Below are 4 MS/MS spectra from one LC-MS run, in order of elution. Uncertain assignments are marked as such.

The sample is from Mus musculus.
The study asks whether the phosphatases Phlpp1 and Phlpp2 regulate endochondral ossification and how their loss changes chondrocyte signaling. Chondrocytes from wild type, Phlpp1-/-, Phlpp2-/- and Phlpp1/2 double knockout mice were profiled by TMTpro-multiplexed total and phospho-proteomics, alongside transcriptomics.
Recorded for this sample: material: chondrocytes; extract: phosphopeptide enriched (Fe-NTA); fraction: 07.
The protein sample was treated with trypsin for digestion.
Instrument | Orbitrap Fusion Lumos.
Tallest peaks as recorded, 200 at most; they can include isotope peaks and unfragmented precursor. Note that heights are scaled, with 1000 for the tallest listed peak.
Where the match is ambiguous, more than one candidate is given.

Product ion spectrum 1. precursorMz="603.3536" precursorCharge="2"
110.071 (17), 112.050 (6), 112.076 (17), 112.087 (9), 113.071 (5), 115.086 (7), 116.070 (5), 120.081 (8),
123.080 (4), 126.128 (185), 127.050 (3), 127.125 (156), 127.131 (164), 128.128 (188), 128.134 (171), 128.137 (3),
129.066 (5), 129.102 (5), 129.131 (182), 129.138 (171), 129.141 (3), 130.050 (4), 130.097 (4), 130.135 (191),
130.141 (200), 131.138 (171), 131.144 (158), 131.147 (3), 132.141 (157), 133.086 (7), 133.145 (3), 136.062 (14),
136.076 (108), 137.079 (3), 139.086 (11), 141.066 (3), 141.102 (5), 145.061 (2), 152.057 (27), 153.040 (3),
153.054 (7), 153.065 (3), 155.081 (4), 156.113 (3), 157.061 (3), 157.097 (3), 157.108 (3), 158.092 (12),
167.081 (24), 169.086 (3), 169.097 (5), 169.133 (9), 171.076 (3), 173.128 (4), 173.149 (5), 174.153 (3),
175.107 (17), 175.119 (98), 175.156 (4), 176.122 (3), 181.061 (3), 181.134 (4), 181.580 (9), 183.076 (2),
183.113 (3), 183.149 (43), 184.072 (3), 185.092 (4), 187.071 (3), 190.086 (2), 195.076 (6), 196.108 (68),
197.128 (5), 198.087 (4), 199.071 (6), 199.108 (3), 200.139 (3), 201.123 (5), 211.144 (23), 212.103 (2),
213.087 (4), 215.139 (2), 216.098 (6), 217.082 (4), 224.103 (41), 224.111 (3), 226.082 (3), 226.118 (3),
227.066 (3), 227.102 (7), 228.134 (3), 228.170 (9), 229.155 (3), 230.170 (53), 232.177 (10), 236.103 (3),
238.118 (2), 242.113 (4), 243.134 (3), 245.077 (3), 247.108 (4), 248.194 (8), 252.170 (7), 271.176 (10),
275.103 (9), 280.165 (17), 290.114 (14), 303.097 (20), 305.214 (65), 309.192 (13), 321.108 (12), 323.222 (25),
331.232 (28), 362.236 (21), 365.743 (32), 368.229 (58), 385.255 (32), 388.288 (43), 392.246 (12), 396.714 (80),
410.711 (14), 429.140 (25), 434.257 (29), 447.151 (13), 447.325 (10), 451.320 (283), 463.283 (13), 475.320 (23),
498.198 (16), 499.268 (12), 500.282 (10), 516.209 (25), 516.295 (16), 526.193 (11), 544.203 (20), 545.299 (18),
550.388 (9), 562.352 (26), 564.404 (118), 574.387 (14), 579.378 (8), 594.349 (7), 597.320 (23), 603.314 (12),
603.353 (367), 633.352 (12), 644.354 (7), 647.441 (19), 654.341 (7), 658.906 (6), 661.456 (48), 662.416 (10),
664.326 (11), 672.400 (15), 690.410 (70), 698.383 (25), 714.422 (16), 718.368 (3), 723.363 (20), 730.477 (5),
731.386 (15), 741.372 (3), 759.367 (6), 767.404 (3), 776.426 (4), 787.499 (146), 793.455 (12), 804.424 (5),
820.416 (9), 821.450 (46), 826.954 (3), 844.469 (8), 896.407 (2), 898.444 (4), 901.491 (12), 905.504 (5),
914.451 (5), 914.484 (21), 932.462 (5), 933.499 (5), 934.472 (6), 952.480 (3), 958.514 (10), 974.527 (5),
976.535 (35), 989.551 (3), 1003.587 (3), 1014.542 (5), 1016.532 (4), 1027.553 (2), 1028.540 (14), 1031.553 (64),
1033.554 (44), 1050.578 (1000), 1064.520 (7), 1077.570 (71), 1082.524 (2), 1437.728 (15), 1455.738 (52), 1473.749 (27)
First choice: (tmtpro)-GISQMPLR [fairly confident]
Peak identities: 112.087 immonium R-NH3, 126.128 tag reporter, 127.125 tag reporter, 127.131 tag reporter, 128.128 tag reporter, 128.134 tag reporter, 128.137 tag reporter, 129.131 tag reporter, 129.138 tag reporter, 129.141 tag reporter, 130.135 tag reporter, 130.141 tag reporter, 131.138 tag reporter, 131.144 tag reporter, 131.147 tag reporter, 132.141 tag reporter, 133.145 tag reporter, 157.108 y1-H2O+, 158.092 y1-NH3+, 175.119 y1+, 176.122 y1+ M+1, 271.176 y2-NH3+, 305.214 intact tag, 362.236 b1+, 368.229 y3-NH3+, 385.255 y3+, 447.325 a2+, 475.320 b2+, 499.268 y4-NH3+, 516.295 y4+, 562.352 b3+, 594.349 parent-H2O++, 603.353 parent++, 644.354 y5+, 662.416 a4+, 672.400 b4-H2O+, 690.410 b4+, 731.386 y6+, 793.455 a5+, 804.424 b5-NH3+, 821.450 b5+, 844.469 y7+

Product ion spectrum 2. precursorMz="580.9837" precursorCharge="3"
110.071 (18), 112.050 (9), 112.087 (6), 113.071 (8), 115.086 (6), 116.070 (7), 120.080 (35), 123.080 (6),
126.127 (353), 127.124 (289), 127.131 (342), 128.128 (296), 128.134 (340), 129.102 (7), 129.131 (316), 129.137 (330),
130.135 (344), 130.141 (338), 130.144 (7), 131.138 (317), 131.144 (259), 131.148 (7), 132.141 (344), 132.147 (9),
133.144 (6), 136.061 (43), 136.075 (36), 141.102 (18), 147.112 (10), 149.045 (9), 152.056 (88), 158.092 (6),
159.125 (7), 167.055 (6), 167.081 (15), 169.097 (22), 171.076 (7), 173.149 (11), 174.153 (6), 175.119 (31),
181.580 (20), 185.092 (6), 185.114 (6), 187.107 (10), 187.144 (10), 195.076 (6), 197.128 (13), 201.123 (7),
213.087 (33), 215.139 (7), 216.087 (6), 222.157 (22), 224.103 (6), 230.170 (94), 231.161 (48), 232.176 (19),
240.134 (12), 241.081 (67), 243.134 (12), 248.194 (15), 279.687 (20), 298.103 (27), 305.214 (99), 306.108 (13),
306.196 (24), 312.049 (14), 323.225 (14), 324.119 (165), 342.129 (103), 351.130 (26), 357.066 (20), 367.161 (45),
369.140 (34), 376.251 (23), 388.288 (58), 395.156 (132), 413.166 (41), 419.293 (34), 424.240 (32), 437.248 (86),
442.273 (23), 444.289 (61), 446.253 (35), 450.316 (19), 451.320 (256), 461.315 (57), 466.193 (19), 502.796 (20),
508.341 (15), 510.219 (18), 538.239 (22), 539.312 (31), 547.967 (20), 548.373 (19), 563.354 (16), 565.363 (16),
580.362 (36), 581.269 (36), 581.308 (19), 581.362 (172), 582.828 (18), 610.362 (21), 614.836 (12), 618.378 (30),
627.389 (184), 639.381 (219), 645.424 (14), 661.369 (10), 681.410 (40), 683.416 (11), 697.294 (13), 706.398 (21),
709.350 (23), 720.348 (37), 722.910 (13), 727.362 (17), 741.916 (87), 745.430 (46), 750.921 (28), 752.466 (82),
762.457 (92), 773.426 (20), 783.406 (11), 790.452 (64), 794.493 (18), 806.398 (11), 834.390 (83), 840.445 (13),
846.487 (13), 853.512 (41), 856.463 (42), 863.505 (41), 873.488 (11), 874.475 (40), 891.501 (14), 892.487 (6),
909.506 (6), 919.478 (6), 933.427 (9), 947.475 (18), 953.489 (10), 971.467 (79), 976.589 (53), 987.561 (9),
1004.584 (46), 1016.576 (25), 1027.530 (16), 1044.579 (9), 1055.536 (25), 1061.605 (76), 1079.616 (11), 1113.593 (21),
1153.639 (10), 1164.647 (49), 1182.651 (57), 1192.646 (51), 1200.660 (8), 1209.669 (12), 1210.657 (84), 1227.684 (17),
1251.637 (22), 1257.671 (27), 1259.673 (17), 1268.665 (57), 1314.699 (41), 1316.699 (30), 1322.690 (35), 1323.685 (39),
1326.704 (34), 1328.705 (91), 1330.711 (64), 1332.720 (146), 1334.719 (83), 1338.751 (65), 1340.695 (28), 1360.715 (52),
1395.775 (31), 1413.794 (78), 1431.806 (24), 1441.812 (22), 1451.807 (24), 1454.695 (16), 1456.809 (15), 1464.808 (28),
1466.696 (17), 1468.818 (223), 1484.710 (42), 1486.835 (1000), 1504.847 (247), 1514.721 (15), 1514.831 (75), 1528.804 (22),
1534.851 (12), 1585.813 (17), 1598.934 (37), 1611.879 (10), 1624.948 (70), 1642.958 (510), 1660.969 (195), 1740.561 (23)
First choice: (tmtpro)-RPS(ph)YTLGMK(tmtpro) [confident]
Peak identities: 112.087 immonium R-NH3, 126.127 tag reporter, 127.124 tag reporter, 127.131 tag reporter, 128.128 tag reporter, 128.134 tag reporter, 129.131 tag reporter, 129.137 tag reporter, 130.135 tag reporter, 130.141 tag reporter, 130.144 tag reporter, 131.138 tag reporter, 131.144 tag reporter, 131.148 tag reporter, 132.141 tag reporter, 132.147 tag reporter, 133.144 tag reporter, 136.075 immonium Y, 231.161 b1++, 279.687 b2++, 305.214 intact tag, 446.253 b5-H3PO4++, 451.320 y1+, 461.315 b1+, 502.796 b6-H3PO4++, 627.389 b3-H3PO4+, 639.381 y3+, 752.466 y4+, 790.452 b4-H3PO4+, 853.512 y5+, 891.501 b5-H3PO4+, 971.467 b5-H2O+, 1004.584 b6-H3PO4+, 1016.576 y6+, 1061.605 b7-H3PO4+, 1182.651 y8-H3PO4+, 1192.646 b8-H3PO4+

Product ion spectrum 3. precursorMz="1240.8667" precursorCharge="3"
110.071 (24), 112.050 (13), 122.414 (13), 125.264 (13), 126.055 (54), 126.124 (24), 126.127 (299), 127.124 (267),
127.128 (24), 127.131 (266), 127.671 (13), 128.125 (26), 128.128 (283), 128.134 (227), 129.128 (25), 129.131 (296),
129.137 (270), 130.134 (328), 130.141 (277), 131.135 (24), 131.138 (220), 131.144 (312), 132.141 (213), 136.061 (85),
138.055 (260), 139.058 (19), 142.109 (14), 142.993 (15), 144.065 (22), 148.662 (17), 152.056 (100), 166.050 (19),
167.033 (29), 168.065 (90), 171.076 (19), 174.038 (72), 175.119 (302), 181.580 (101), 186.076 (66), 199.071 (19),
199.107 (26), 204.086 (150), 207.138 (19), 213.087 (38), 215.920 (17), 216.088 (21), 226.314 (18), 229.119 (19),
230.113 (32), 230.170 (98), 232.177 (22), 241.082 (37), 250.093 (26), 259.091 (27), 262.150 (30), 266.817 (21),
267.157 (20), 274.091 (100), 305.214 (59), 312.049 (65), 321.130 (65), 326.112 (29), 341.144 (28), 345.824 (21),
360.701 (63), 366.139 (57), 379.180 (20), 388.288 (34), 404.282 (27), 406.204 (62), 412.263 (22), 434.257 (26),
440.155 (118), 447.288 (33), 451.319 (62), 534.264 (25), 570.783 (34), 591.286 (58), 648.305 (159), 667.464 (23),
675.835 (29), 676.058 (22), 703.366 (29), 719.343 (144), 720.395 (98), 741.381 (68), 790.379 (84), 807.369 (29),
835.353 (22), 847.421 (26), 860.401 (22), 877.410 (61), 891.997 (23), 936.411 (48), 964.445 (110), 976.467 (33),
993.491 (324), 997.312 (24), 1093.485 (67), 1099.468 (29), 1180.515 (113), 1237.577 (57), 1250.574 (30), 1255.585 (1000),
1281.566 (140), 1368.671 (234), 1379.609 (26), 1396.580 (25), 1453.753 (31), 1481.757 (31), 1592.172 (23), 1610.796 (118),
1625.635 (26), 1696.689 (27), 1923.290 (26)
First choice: (tmtpro)-RGSDASDFDLLETQSAC(cam)S(ph)DTSESSAAGGQGSSR [tentative]; or (tmtpro)-RGSDASDFDLLET(ph)QSAC(cam)SDTSESSAAGGQGSSR [tentative]; or (tmtpro)-RGSDASDFDLLETQS(ph)AC(cam)SDTSESSAAGGQGSSR [doubtful]
Peak identities (first sequence): 126.124 tag reporter, 126.127 tag reporter, 127.124 tag reporter, 127.128 tag reporter, 127.131 tag reporter, 128.125 tag reporter, 128.128 tag reporter, 128.134 tag reporter, 129.128 tag reporter, 129.131 tag reporter, 129.137 tag reporter, 130.134 tag reporter, 130.141 tag reporter, 131.135 tag reporter, 131.138 tag reporter, 131.144 tag reporter, 132.141 tag reporter, 175.119 y1+, 229.119 int. DL, 230.113 int. TQ, 262.150 y2+, 305.214 intact tag, 360.701 b4++, 406.204 y4+, 534.264 y5+, 570.783 b8++, 591.286 y6+, 648.305 y7+, 675.835 b10-H2O++, 703.366 b4-NH3+, 719.343 y8+, 720.395 b4+, 741.381 b11++, 790.379 y9+, 847.421 b13-H2O++, 877.410 y10+, 964.445 y11+, 976.467 b7-NH3+, 993.491 b7+, 1093.485 y12+, 1180.515 y13+, 1237.577 b9-H2O+, 1255.585 b9+, 1281.566 y14+, 1368.671 b10+, 1396.580 y15+, 1453.753 a11+, 1481.757 b11+, 1610.796 b12+, 1625.635 y17-H3PO4+, 1696.689 y18-H3PO4+

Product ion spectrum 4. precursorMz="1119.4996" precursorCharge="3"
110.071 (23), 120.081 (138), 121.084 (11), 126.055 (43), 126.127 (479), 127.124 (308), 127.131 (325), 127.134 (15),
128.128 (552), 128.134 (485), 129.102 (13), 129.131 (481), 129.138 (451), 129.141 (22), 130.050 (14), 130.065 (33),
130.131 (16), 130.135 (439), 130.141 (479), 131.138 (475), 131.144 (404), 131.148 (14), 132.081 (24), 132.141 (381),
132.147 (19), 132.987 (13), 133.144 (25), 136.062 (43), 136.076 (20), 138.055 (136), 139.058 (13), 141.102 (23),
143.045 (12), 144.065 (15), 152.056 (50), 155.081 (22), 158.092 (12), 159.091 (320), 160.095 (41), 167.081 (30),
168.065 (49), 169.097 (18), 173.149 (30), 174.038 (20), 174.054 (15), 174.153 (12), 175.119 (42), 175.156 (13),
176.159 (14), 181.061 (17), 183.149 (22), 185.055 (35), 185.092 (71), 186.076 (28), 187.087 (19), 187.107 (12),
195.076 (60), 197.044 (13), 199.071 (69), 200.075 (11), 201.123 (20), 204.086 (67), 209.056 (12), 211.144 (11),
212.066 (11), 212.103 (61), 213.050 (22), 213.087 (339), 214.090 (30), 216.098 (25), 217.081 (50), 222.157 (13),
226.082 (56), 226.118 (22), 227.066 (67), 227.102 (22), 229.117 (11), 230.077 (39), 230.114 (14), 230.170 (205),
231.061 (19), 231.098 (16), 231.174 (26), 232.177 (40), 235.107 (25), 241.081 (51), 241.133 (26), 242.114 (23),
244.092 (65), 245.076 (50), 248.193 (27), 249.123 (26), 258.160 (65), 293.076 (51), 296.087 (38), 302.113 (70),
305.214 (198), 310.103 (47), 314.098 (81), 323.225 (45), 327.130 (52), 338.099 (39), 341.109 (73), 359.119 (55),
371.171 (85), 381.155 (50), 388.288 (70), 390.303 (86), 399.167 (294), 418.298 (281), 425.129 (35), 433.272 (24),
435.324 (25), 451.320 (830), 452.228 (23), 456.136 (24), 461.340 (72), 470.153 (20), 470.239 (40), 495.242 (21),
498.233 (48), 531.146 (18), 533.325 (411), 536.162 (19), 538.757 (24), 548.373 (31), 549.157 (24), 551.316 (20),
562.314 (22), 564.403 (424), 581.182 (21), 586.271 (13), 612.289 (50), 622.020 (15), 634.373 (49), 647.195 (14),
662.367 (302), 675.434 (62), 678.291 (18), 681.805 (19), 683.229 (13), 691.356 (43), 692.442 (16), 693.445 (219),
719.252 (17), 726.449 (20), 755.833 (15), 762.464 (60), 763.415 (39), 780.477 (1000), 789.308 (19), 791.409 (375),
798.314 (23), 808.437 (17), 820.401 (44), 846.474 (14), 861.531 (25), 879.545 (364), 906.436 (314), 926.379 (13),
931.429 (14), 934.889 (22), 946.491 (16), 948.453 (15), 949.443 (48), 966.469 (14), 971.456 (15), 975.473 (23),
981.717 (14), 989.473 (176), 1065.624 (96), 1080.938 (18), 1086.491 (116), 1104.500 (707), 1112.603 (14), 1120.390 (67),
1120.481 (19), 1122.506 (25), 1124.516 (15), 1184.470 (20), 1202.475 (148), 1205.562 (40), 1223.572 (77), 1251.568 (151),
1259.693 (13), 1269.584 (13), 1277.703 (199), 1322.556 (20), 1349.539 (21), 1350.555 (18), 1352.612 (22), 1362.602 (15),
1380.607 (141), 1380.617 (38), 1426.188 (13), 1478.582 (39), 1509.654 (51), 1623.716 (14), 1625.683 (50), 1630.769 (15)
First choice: (tmtpro)-LDEEDT(ph)DFEEDNENPDWVSELK(tmtpro) [confident]
Peak identities: 120.081 immonium F, 121.084 immonium F M+1, 126.127 tag reporter, 127.124 tag reporter, 127.131 tag reporter, 127.134 tag reporter, 128.128 tag reporter, 128.134 tag reporter, 129.131 tag reporter, 129.138 tag reporter, 129.141 tag reporter, 130.131 tag reporter, 130.135 tag reporter, 130.141 tag reporter, 131.138 tag reporter, 131.144 tag reporter, 131.148 tag reporter, 132.141 tag reporter, 132.147 tag reporter, 133.144 tag reporter, 159.091 immonium W, 160.095 immonium W M+1, 169.097 int. VS-H2O, 185.092 int. PD-CO, 187.107 int. VS, 199.071 int. SE-H2O, 200.075 int. SE-H2O M+1, 212.103 int. NP, 213.087 int. PD, 214.090 int. PD M+1, 216.098 int. NE-CO, 217.081 int. SE, 226.082 int. NE-H2O, 227.066 int. DE-H2O, 230.077 int. DN, 244.092 int. NE, 245.076 int. DE, 302.113 int. DW, 305.214 intact tag, 327.130 int. NPD, 341.109 int. EDN-H2O, 359.119 int. EDN, 390.303 a1+, 399.167 int. PDW, 418.298 b1+, 451.320 y1+, 498.233 int. PDWV, 533.325 b2+, 564.403 y2+, 634.373 a3+, 662.367 b3+, 675.434 y3-H2O+, 693.445 y3+, 762.464 y4-H2O+, 763.415 a4+, 780.477 y4+, 791.409 b4+, 861.531 y5-H2O+, 879.545 y5+, 906.436 b5+, 989.473 b6-H3PO4+, 1065.624 y6+, 1104.500 b7-H3PO4+, 1184.470 b7-H2O+, 1202.475 b7+, 1251.568 b8-H3PO4+, 1259.693 y8-H2O+, 1277.703 y8+, 1349.539 b8+, 1380.617 b9-H3PO4+, 1478.582 b9+, 1509.654 b10-H3PO4+